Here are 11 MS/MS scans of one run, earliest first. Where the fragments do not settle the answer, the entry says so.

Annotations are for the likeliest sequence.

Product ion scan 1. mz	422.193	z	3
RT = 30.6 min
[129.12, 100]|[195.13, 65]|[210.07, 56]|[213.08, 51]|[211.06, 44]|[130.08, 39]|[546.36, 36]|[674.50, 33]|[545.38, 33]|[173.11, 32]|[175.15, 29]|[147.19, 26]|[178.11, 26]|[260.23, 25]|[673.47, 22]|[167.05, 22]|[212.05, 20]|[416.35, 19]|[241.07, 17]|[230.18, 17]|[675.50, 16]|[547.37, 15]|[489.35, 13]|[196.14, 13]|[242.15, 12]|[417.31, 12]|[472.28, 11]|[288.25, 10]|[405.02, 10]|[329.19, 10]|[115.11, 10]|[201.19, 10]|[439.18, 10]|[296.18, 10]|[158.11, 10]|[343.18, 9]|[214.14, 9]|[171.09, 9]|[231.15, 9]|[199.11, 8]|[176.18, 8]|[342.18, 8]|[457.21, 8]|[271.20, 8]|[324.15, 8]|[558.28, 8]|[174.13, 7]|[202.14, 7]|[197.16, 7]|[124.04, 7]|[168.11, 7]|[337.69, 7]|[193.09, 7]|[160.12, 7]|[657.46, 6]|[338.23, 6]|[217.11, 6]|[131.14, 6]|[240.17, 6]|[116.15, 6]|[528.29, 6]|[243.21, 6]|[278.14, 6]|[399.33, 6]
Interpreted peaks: nothing assigned
Suggested sequence: no peptide assigned
Precursor neutral mass: 1263.557 Da

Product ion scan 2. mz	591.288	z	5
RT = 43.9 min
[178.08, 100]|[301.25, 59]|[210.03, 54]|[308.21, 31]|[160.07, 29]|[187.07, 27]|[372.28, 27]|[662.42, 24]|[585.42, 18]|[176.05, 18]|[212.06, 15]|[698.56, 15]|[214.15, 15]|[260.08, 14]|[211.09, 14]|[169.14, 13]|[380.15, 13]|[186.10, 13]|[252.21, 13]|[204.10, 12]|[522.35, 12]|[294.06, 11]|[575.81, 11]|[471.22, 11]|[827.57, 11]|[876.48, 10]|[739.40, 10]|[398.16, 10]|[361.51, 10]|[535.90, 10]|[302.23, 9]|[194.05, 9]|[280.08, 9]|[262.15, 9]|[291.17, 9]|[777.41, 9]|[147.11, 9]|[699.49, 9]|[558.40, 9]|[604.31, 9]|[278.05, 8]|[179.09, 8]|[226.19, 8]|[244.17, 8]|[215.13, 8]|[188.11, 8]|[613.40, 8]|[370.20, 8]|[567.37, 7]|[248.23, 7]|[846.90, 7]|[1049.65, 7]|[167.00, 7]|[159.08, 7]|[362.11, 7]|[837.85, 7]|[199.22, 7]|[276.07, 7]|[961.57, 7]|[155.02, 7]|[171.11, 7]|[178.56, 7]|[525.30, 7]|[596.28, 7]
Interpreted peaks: [(147.11, "y1"), (204.10, "y2"), (301.25, "y3"), (372.28, "y4"), (471.22, "y5"), (585.42, "y6"), (698.56, "y7"), (827.57, "y8"), (252.21, "b2"), (380.15, "b3"), (186.10, "y2-H2O"), (362.11, "b3-H2O"), (187.07, "y2-NH3 or y4^2"), (699.49, "y7 13C")]
Suggested sequence: NHKEEM[Carbamidomethyl]SQLTGQNSGDVNVEINVAPGK [long shot, 35%] or NHKE[Carbamidomethyl]EMSQLTGQNSGDVNVEINVAPGK [long shot, 10%] or NHKEE[Carbamidomethyl]MSQLTGQNSGDVNVEINVAPGK [long shot, 10%] or NHKEEMSQLTGQNSGD[Carbamidomethyl]VNVEINVAPGK [long shot, 5%]
Localization is not certain.
Precursor neutral mass: 2951.404 Da

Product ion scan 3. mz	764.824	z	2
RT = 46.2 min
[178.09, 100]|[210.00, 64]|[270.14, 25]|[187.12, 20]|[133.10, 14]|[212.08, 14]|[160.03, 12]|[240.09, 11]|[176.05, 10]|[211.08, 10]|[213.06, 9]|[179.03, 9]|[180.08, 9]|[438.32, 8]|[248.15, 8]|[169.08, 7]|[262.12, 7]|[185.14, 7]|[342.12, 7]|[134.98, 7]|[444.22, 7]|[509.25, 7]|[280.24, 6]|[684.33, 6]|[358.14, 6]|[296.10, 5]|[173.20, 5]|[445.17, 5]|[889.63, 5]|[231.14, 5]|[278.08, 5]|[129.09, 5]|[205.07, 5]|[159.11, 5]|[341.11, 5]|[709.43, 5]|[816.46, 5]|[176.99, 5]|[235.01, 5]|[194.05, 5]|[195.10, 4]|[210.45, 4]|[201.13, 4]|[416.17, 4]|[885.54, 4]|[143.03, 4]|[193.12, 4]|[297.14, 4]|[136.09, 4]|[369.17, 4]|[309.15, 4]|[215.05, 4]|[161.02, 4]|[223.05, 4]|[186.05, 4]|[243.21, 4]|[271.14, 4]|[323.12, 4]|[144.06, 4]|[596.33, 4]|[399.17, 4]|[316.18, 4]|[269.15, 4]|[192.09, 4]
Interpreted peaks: [(133.10, "y1"), (248.15, "y2"), (816.46, "y8"), (187.12, "b2"), (316.18, "b3"), (444.22, "b5"), (231.14, "y2-NH3"), (169.08, "b2-H2O"), (159.11, "a2"), (416.17, "a5")]
Suggested sequence: GEEGAPGDPAASLEDN [toss-up, 60%]
Precursor neutral mass: 1527.633 Da

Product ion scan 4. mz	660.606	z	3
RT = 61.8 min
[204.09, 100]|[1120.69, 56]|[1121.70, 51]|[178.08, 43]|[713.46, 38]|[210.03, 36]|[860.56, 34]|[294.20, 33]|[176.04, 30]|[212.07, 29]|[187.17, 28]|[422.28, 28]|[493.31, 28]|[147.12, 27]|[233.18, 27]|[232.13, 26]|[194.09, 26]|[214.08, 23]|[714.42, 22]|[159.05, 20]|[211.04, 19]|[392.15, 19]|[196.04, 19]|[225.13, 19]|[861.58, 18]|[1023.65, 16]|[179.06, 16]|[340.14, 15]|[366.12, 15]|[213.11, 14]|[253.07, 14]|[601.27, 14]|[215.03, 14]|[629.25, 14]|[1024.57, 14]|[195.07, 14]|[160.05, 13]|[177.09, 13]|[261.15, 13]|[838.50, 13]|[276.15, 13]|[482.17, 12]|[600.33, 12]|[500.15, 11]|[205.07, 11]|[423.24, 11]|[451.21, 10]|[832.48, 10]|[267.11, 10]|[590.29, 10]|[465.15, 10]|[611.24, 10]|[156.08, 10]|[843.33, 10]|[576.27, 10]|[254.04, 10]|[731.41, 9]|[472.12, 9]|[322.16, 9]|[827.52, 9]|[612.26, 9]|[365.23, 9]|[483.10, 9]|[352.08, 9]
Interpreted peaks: [(147.12, "y1"), (294.20, "y2"), (365.23, "y3"), (422.28, "y4"), (493.31, "y5"), (713.46, "y7"), (860.56, "y8"), (1023.65, "y9"), (1120.69, "y10"), (232.13, "b2"), (392.15, "b3"), (731.41, "b6"), (366.12, "b6^2"), (214.08, "b2-H2O"), (843.33, "b7-NH3"), (204.09, "a2"), (451.21, "a4"), (423.24, "y4 13C"), (714.42, "y7 13C"), (861.58, "y8 13C")]
Suggested sequence: C[Carbamidomethyl]AC[Carbamidomethyl]SN[Deamidated]HEPYFGYAGAFK [very likely, 90%]
Modifications: carbamidomethylation on C1, carbamidomethylation on C3 and deamidation on N5; Calculated monoisotopic mass: 1978.7978 Da; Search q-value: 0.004; Precursor neutral mass: 1978.796 Da

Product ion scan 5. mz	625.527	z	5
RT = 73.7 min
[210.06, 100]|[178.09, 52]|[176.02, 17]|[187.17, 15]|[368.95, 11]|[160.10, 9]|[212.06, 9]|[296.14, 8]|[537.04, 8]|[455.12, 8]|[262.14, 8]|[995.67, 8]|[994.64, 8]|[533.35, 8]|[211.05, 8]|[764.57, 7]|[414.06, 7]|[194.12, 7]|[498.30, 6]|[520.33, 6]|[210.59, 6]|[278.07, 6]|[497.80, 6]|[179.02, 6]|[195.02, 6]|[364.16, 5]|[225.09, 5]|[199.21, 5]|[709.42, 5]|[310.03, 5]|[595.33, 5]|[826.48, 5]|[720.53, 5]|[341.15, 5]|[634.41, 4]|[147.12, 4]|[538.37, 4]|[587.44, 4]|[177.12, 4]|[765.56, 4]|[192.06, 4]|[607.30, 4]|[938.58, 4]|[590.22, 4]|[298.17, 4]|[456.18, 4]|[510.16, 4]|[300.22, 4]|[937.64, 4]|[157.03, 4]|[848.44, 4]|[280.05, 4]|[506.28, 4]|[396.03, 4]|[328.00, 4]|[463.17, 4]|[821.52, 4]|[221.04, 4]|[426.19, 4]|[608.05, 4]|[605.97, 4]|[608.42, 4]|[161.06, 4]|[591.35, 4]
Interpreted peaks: [(147.12, "y1"), (262.14, "y2"), (533.35, "y5"), (826.48, "y7"), (994.64, "y9"), (538.37, "b5"), (764.57, "b7"), (709.42, "y6-H2O"), (296.14, "b3-H2O"), (520.33, "b5-H2O"), (199.21, "a2"), (765.56, "b7 13C")]
Suggested sequence: LLSHSLLVTLAC[Carbamidomethyl]HHPSDFTPAVH[Carbamidomethyl]ASLDK [toss-up, 40%]
Precursor neutral mass: 3122.599 Da

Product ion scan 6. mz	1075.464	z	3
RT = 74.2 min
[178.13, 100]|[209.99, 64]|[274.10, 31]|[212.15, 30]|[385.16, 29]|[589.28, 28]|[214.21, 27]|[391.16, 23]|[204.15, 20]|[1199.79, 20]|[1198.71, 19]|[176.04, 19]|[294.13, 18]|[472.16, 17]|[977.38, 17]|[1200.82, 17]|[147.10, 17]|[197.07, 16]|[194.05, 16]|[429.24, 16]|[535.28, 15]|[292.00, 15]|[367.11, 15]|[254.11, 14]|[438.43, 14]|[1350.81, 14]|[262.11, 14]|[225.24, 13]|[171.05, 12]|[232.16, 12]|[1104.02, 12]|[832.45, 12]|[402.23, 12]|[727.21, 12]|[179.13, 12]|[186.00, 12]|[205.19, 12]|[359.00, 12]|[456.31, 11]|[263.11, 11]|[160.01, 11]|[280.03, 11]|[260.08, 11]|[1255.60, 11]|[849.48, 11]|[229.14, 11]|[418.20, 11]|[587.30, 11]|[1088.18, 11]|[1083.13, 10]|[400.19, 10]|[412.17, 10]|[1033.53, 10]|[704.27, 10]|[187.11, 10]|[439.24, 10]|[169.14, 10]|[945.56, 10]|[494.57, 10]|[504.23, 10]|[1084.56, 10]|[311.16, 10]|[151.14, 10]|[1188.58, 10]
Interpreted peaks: nothing assigned
Suggested sequence: unknown
Precursor neutral mass: 3223.370 Da

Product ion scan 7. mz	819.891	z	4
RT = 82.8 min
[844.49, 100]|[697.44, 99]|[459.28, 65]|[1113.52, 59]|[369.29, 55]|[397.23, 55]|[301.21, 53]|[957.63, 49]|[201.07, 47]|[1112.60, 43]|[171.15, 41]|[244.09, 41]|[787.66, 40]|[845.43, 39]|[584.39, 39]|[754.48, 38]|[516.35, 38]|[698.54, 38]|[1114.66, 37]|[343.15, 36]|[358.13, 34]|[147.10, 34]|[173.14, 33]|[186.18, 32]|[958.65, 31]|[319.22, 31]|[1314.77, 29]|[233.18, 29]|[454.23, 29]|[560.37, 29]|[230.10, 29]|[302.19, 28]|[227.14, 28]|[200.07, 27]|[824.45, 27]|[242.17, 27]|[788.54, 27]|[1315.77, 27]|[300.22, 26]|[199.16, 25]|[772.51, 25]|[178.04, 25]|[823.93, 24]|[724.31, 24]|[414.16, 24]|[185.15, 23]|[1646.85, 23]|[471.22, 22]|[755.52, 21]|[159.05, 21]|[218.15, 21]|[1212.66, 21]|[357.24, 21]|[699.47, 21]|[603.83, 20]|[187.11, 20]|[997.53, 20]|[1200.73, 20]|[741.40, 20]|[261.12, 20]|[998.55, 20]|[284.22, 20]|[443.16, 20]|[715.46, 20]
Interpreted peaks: [(147.10, "y1"), (244.09, "y2"), (171.15, "y3^2"), (454.23, "y4"), (301.21, "y5^2"), (358.13, "b3"), (560.37, "b5"), (443.16, "b8^2"), (1112.60, "b10"), (227.14, "y2-NH3 or b2-H2O"), (584.39, "y16^3 or y5-NH3")]
Suggested sequence: EDISDPIDLNPC[Carbamidomethyl]SATYSNLGQSRAAM[Oxidation]IPPK [very likely, 90%]
Modifications: carbamidomethylation on C12 and oxidation on M26; Calculated monoisotopic mass: 3275.5438 Da; Precursor neutral mass: 3275.535 Da

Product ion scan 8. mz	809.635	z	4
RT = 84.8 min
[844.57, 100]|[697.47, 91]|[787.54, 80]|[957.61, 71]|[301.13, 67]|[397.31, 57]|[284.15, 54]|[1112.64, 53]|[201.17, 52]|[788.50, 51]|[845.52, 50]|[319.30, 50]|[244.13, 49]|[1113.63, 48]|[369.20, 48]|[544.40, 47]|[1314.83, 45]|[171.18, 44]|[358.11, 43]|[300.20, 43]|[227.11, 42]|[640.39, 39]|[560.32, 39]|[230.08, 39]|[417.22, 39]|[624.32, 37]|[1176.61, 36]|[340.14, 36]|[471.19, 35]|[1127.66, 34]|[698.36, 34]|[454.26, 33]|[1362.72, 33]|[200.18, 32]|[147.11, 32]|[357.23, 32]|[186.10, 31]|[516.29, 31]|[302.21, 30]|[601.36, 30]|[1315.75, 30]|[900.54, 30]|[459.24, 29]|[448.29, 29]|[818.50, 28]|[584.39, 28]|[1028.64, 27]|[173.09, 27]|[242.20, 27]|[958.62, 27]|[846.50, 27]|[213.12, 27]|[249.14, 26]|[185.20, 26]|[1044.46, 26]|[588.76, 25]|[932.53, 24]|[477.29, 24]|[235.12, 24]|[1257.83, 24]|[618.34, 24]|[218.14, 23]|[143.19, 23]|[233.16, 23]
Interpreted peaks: [(147.11, "y1"), (218.14, "y2"), (319.30, "y3"), (477.29, "y5"), (624.32, "y6"), (818.50, "y8"), (932.53, "y9"), (1176.61, "y11"), (588.76, "y11^2"), (1362.72, "y13"), (186.10, "b1"), (301.13, "b2"), (584.39, "b5"), (697.47, "b6"), (844.57, "b7"), (957.61, "b8"), (1314.83, "b11"), (1044.46, "y10-NH3"), (698.36, "b6 13C"), (845.52, "b7 13C"), (958.62, "b8 13C"), (1315.75, "b11 13C")]
Suggested sequence: [Carbamidomethyl]-KDPEGLFLQDNIVAEFSVDENGHM[Oxidation]SATAK [toss-up, 55%] or K[Carbamidomethyl]DPEGLFLQDNIVAEFSVDENGHM[Oxidation]SATAK [long shot, 5%]
Localization is not certain.
Precursor neutral mass: 3234.511 Da

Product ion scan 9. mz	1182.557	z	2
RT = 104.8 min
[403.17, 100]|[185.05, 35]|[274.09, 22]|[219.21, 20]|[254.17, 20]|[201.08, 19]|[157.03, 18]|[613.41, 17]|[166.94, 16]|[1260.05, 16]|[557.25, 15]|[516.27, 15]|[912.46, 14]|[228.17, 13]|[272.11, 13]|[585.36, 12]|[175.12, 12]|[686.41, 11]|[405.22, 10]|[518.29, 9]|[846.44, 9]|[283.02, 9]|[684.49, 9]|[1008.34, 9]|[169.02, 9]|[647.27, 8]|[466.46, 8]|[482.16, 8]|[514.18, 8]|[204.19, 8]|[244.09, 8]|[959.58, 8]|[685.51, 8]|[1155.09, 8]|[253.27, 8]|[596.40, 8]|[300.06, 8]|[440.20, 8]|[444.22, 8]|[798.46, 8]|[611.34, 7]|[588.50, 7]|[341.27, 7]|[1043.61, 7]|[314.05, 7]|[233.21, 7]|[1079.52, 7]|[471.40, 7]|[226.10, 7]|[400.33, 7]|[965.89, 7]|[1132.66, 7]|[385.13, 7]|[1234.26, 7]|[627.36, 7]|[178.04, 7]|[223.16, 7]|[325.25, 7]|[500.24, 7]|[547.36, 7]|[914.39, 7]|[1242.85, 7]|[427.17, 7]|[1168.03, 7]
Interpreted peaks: [(219.21, "y2"), (403.17, "y4"), (516.27, "y5"), (684.49, "y7"), (405.22, "b3"), (518.29, "b4"), (647.27, "b5"), (846.44, "b8"), (959.58, "b9"), (228.17, "b2-NH3"), (500.24, "b4-H2O")]
Suggested sequence: DEC[Carbamidomethyl]LEAGALFQDPSFPALPSSL [very likely, 90%]
Modifications: carbamidomethylation on C3; Calculated monoisotopic mass: 2363.0991 Da; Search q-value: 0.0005; Precursor neutral mass: 2363.099 Da

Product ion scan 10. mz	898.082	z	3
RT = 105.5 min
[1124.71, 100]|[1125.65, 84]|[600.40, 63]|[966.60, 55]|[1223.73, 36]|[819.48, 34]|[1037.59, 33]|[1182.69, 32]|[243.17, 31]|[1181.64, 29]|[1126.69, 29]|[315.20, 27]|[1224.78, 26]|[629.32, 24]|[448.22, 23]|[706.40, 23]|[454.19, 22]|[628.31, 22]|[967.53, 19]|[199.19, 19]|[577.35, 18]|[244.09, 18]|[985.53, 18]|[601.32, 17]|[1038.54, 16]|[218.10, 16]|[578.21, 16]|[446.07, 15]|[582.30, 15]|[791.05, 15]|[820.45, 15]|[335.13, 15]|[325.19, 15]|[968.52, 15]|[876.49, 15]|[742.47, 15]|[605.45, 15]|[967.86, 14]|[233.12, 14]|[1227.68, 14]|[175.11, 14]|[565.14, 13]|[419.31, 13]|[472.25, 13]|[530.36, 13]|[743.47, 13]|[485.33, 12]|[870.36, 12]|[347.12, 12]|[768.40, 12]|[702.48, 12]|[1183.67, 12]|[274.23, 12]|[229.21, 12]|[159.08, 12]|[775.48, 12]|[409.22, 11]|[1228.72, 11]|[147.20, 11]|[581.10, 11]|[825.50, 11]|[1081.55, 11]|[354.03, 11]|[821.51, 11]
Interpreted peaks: [(175.11, "y1"), (335.13, "y2"), (448.22, "y3"), (577.35, "y4"), (706.40, "y5"), (819.48, "y6"), (966.60, "y7"), (1037.59, "y8"), (1124.71, "y9"), (1223.73, "y10"), (199.19, "b2"), (472.25, "b5"), (600.40, "b6"), (768.40, "b8"), (825.50, "b9"), (985.53, "b10"), (1227.68, "b12"), (325.19, "b4-H2O"), (582.30, "b6-H2O"), (1081.55, "b11-NH3"), (605.45, "b12-H2O^2"), (315.20, "a4"), (601.32, "b6 13C"), (820.45, "y6 13C"), (967.53, "y7 13C"), (1038.54, "y8 13C"), (1125.65, "y9 13C"), (1224.78, "y10 13C"), (1228.72, "b12 13C")]
Suggested sequence: PTGSEQPAGC[Carbamidomethyl]LENQVSAFLEEIC[Carbamidomethyl]R [near certain, 99%]
Modifications: carbamidomethylation on C10 and carbamidomethylation on C23; Calculated monoisotopic mass: 2691.2269 Da; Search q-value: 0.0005; Precursor neutral mass: 2691.224 Da

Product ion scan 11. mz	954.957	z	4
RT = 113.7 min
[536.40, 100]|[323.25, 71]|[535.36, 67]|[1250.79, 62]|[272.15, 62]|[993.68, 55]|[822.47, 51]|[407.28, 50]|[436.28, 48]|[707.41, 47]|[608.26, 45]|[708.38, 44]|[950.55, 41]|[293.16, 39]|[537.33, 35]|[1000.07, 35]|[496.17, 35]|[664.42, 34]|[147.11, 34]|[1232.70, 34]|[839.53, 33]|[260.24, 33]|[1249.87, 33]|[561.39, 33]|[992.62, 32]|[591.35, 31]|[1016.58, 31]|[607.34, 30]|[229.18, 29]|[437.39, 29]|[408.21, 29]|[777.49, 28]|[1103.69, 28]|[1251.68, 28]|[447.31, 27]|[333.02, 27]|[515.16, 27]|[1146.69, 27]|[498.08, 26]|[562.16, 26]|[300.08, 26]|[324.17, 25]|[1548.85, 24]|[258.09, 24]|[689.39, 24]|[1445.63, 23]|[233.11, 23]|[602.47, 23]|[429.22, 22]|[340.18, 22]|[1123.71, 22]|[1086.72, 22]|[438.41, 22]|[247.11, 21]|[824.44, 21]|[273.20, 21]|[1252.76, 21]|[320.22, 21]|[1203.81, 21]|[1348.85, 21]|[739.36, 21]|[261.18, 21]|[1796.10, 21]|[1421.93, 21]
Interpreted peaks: [(147.11, "y1"), (260.24, "y2"), (407.28, "y3"), (536.40, "y4"), (664.42, "y5"), (333.02, "y5^2"), (777.49, "y6"), (992.62, "y8"), (1249.87, "y10"), (1548.85, "y13"), (824.44, "y14^2"), (608.26, "b6"), (707.41, "b7"), (822.47, "b8"), (1445.63, "b13"), (1103.69, "y9-NH3"), (1232.70, "y10-NH3"), (591.35, "b6-NH3"), (689.39, "b7-H2O"), (950.55, "precursor-H2O^4"), (537.33, "y4 13C")]
Suggested sequence: ATPPQIVN[Deamidated]GDQYC[Carbamidomethyl]GDYELFVEAVEQNTLQEFLK [toss-up, 55%] or ATPPQIVNGDQYC[Carbamidomethyl]GDYELFVEAVEQNTLQEFLK with an M+1 precursor [long shot, 20%]
Precursor neutral mass: 3815.799 Da

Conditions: The protease used was trypsin. The spectra were recorded with HCD fragmentation. Low-resolution MS/MS; allow 0.5 m/z on fragment masses.